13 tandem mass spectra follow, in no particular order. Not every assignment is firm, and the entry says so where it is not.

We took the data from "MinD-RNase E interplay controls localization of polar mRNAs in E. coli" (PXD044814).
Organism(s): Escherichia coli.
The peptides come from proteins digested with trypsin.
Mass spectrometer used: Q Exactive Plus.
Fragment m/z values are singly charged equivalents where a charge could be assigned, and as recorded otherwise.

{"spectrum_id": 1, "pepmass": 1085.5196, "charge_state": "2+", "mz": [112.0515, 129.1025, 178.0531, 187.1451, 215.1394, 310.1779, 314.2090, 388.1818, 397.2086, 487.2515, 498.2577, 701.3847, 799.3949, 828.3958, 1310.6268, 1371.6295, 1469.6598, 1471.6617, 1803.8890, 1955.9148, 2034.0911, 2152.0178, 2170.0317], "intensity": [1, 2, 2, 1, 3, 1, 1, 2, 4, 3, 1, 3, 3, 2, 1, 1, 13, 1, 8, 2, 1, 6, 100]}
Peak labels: 310.1779 is y2, 397.2086 is y3, 799.3949 is y7, 1469.6598 is y13, 1955.9148 is y18, 215.1394 is b2, 314.2090 is b3, 701.3847 is b7, 1371.6295 is b13, 129.1025 is y1-18, 498.2577 is b5-18, 187.1451 is a2, 2170.0317 is parent, 388.1818 is int. SDGK
Rank 1: TIVSDGKPQTDNDTGMISYK 0.90
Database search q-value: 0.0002 | Protein match: Uncharacterized lipoprotein YgdI (ygdI, P65292) | Neutral mass: 2169.025 Da

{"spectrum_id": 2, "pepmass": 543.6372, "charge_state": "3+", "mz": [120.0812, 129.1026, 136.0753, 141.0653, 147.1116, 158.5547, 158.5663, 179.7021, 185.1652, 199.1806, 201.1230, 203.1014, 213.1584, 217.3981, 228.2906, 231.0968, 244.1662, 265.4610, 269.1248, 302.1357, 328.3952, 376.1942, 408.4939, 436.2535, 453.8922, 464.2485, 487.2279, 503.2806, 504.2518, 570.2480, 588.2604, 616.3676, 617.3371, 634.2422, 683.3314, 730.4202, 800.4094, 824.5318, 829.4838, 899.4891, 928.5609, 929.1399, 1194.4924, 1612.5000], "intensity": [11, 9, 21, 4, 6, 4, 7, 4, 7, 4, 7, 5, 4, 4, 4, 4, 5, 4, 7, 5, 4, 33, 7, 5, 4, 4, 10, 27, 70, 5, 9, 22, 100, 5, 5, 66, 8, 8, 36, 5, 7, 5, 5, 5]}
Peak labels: 376.1942 is y4, 504.2518 is y5, 617.3371 is y6, 730.4202 is y7, 829.4838 is y8, 928.5609 is y9, 231.0968 is b2, 302.1357 is b3, 588.2604 is b6, 800.4094 is b8, 899.4891 is b9, 487.2279 is y5-17, 570.2480 is b6-18, 683.3314 is b7-18, 203.1014 is a2, 185.1652 is int. IV-28, 213.1584 is int. IV
Rank 1: TEATQGIVVILQSGGR 0.99
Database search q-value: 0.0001 | Protein match: Chemotaxis protein CheA (cheA, P07363) | Neutral mass: 1627.890 Da

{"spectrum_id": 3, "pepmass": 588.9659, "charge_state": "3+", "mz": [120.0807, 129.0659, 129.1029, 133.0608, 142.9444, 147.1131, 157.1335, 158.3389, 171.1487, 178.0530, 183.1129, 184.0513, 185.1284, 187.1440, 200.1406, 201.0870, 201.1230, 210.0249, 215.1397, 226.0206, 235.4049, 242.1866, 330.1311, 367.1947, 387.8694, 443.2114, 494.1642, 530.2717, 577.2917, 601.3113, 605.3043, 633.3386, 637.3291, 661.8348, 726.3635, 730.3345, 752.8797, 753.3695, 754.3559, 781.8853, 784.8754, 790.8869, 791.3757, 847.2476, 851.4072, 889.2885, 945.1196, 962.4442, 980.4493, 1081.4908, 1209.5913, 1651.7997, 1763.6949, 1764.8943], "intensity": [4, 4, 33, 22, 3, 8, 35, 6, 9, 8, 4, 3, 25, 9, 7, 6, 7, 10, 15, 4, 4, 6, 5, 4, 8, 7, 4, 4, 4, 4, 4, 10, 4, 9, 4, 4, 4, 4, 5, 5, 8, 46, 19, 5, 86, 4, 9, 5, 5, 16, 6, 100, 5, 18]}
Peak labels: 147.1131 is y1, 367.1947 is y3, 754.3559 is y7, 851.4072 is y8, 980.4493 is y9, 1081.4908 is y10, 1209.5913 is y11, 605.3043 is y11^2, 661.8348 is y12^2, 726.3635 is y13^2, 790.8869 is y14^2, 1651.7997 is y15, 185.1284 is b2, 443.2114 is b4, 129.1029 is y1-18, 962.4442 is y9-18, 781.8853 is y14-18^2, 157.1335 is a2, 201.0870 is int. AE, 242.1866 is int. LK, 330.1311 is int. AEE
Rank 1: IAEELKTEPGGC(+57.02)IGYK 0.99
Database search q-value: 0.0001 | Protein match: ATP-dependent RNA helicase HrpA (hrpA, P43329) | Neutral mass: 1763.876 Da

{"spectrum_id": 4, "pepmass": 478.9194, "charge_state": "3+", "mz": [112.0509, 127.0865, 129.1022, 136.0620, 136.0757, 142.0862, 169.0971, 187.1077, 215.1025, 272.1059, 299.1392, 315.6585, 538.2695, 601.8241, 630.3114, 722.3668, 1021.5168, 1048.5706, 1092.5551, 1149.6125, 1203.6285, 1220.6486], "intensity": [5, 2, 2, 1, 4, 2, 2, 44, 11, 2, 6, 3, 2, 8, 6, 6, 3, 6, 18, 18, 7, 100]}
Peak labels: 1048.5706 is y9, 1149.6125 is y10, 1220.6486 is y11, 215.1025 is b2, 129.1022 is y1-18, 1203.6285 is y11-17, 601.8241 is y11-18^2, 187.1077 is a2
Rank 1: DVATGGRVDRFNK 0.90
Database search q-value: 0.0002 | Protein match: Large ribosomal subunit protein bL31 (rpmE, P0A7N0) | Neutral mass: 1433.736 Da

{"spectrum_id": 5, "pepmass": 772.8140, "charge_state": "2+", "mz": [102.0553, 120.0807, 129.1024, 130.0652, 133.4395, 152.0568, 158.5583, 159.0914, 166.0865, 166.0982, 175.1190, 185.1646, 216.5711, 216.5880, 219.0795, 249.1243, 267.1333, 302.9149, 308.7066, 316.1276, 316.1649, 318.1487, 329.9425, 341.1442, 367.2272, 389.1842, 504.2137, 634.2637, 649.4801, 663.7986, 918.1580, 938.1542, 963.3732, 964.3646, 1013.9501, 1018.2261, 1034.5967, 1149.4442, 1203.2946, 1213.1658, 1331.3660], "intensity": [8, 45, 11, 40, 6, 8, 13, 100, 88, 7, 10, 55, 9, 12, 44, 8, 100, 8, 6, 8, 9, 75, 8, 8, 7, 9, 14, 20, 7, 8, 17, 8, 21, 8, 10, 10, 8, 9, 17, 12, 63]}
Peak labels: 166.0865 is y1, 267.1333 is y2, 219.0795 is b2, 318.1487 is b3, 389.1842 is b4, 504.2137 is b5, 963.3732 is b9, 1149.4442 is b10, 249.1243 is y2-18, 316.1276 is int. WE, 102.0553 is immonium E, 120.0807 is immonium F, 159.0914 is immonium W
Rank 1: M(+15.99)AVADSEENWETF 0.99
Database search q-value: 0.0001 | Protein match: Methyl-accepting chemotaxis protein I (tsr, P02942) | Neutral mass: 1543.613 Da

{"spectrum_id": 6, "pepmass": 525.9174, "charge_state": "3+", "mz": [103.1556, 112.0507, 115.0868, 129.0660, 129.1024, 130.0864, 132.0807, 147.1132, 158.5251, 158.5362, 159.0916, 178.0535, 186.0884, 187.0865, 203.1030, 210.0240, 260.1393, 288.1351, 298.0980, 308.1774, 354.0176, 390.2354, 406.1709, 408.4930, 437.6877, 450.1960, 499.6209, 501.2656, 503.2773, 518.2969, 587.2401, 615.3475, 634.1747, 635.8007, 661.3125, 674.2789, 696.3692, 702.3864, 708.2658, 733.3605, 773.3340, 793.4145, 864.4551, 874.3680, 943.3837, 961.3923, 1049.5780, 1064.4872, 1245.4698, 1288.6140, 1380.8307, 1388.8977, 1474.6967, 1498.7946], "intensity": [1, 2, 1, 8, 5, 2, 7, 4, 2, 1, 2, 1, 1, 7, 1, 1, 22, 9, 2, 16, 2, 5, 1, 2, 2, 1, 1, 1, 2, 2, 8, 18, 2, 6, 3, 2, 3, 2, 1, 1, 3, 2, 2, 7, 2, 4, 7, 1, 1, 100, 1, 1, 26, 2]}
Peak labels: 147.1132 is y1, 390.2354 is y4, 518.2969 is y5, 615.3475 is y6, 308.1774 is y6^2, 702.3864 is y7, 1288.6140 is y12, 1474.6967 is y13, 288.1351 is b2, 874.3680 is b7, 437.6877 is b7^2, 129.1024 is y1-18, 130.0864 is y1-17, 501.2656 is y5-17, 635.8007 is y12-18^2, 943.3837 is b8-18, 260.1393 is a2, 186.0884 is int. QG, 159.0916 is immonium W
Rank 1: TWAREDDSPQGSVK 0.99
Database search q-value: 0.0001 | Protein match: Glucans biosynthesis glucosyltransferase H (mdoH, P62518) | Neutral mass: 1574.730 Da

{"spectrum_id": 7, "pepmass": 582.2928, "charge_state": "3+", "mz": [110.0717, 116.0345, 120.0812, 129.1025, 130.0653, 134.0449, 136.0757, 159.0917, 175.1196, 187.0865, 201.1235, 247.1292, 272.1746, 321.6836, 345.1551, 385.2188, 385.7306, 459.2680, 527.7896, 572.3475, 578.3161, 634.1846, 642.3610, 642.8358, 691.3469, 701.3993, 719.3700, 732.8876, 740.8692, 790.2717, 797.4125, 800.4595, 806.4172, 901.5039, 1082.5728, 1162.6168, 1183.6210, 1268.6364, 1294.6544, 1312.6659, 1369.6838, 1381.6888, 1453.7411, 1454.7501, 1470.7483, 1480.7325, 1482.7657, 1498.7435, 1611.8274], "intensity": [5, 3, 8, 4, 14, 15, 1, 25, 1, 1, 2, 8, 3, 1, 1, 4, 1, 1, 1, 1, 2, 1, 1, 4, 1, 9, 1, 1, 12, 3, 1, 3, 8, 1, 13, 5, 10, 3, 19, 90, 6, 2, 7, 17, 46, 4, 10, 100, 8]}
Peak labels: 134.0449 is y1, 247.1292 is y2, 385.2188 is b3, 642.3610 is b5, 321.6836 is b5^2, 1082.5728 is b9, 1183.6210 is b10, 1312.6659 is b11, 1498.7435 is b12, 1611.8274 is b13, 806.4172 is b13^2, 116.0345 is y1-18, 1294.6544 is b11-18, 1480.7325 is b12-18, 740.8692 is b12-18^2, 797.4125 is b13-18^2, 1470.7483 is a12, 110.0717 is immonium H, 120.0812 is immonium F, 159.0917 is immonium W
Rank 1: RIDKEGVFHTEWLD 0.99
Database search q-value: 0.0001 | Protein match: 6-phosphogluconate dehydrogenase, decarboxylating (gnd, P00350) | Neutral mass: 1743.857 Da

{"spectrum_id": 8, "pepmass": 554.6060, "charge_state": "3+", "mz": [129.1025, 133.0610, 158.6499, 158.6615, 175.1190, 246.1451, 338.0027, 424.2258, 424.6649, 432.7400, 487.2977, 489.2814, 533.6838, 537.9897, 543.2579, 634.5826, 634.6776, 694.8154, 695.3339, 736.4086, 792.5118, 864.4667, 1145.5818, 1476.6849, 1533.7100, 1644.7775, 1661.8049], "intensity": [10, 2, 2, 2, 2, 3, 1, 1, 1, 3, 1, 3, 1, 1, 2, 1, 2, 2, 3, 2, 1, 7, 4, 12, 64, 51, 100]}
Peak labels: 175.1190 is y1, 487.2977 is y5, 1145.5818 is y10, 695.3339 is y12^2, 1476.6849 is y13, 1533.7100 is y14, 694.8154 is b13^2, 1661.8049 is parent
Rank 1: KGSEDNC(+57.02)REVAAAVR 0.99
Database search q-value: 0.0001 | Protein match: Probable phosphatase YcdX (ycdX, P75914) | Neutral mass: 1660.796 Da

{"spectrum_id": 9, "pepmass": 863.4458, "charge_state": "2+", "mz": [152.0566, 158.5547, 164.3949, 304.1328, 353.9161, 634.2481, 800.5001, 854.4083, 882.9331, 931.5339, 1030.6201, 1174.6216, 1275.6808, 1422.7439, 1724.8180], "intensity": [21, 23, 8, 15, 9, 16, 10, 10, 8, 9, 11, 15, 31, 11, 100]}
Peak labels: 800.5001 is y7, 1174.6216 is y11, 1275.6808 is y12, 1422.7439 is y13, 304.1328 is b3
Rank 1: GVM(+15.99)FTGSTEVATLLQR 0.90
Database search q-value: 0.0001 | Protein match: Bifunctional protein PutA (putA, P09546) | Neutral mass: 1724.877 Da

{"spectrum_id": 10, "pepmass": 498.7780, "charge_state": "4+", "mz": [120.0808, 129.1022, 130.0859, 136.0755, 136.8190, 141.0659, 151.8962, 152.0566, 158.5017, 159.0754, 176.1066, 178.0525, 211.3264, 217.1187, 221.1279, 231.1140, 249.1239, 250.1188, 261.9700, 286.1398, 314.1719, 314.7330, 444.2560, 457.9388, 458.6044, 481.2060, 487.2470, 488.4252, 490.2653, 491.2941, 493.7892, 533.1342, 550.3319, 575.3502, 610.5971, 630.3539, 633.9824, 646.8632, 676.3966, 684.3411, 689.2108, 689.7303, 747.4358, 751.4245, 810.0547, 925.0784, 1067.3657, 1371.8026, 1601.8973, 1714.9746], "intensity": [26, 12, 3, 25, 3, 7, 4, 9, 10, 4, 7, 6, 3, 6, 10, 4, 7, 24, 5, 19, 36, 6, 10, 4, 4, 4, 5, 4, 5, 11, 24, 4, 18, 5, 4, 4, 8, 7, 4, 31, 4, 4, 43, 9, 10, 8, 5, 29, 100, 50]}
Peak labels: 444.2560 is y8^2, 493.7892 is y9^2, 550.3319 is y10^2, 1371.8026 is y13, 457.9388 is y13^3, 1601.8973 is y15, 1714.9746 is y16, 250.1188 is a2, 141.0659 is int. TG-18, 159.0754 is int. TG, 136.0755 is immonium Y
Rank 1: NYITESGKIVPSRITGTR 0.90
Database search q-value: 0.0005 | Protein match: Small ribosomal subunit protein bS18 (rpsR, P0A7T9) | Neutral mass: 1991.083 Da

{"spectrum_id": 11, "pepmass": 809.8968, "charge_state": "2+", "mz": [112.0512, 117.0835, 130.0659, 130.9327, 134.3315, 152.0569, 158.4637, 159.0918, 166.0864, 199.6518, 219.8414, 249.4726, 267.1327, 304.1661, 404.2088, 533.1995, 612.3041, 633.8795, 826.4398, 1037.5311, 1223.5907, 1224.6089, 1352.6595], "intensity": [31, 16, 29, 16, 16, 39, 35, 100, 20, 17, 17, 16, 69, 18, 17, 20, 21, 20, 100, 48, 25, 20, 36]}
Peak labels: 166.0864 is y1, 267.1327 is y2, 826.4398 is b7, 1037.5311 is b9, 612.3041 is b10^2, 1352.6595 is b11, 159.0918 is immonium W
Rank 1: LRIAEQDPNWETF 0.90
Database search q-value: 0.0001 | Protein match: Methyl-accepting chemotaxis protein II (tar, P07017) | Neutral mass: 1617.779 Da

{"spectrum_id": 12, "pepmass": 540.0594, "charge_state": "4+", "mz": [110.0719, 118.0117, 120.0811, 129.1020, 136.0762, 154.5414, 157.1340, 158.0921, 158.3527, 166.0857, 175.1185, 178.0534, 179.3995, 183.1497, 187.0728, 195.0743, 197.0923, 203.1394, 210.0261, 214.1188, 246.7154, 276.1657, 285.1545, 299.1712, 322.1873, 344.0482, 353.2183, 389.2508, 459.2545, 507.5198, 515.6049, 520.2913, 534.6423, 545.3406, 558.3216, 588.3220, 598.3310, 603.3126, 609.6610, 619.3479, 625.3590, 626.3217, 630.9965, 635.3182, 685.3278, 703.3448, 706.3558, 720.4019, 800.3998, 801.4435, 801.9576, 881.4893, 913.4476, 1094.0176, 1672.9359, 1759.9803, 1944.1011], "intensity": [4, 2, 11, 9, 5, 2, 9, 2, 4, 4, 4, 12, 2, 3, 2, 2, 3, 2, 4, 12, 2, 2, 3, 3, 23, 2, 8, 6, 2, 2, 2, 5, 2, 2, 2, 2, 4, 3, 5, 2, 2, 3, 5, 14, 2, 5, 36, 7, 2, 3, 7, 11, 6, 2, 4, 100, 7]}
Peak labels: 175.1185 is y1, 322.1873 is y2, 534.6423 is y15^3, 1672.9359 is y16, 558.3216 is y16^3, 1759.9803 is y17, 1944.1011 is y19, 214.1188 is b2, 285.1545 is b3, 158.0921 is y1-17, 197.0923 is b2-17, 299.1712 is int. NAI, 120.0811 is immonium F
Rank 1: VNAISAGPIRTLAASGIKDFR 0.90
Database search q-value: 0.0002 | Protein match: Enoyl-[acyl-carrier-protein] reductase [NADH] FabI (fabI, P0AEK5) | Neutral mass: 2156.208 Da

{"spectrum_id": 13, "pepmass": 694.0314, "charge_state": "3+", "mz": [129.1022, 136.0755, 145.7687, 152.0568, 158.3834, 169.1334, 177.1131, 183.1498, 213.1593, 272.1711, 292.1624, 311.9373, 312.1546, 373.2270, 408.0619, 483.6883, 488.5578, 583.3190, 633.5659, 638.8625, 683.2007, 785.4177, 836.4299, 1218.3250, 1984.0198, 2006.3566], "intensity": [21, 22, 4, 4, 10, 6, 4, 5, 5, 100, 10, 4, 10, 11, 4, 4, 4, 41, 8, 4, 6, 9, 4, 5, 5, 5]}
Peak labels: 272.1711 is y2, 583.3190 is y5, 292.1624 is y5^2, 785.4177 is y7, 373.2270 is b3, 312.1546 is int. PVD, 136.0755 is immonium Y
Rank 1: MKLPIYLDYSATTPVDPR 0.60
Neutral mass: 2079.072 Da